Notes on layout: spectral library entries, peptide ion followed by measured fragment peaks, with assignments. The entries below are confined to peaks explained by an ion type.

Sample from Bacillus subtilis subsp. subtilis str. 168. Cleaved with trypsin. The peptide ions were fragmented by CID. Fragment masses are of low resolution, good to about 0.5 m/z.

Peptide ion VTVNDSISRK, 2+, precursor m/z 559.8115
201.1 [7] b2+
282.3 [8] b3-H2O+
300.3 [5] b3+
390.3 [9] y3+
459.9 [63] y8++
510.5 [47] y9++
551.1 [100] precursor-H2O++
590.4 [34] y5+
591.5 [8] y5+ 13C
705.5 [15] y6+
802.5 [7] y7-NH3+
819.5 [34] y7+
820.6 [11] y7+ 13C
918.6 [19] y8+
919.6 [12] y8+ 13C
972.6 [7] b9+
Posterior probability: 0.99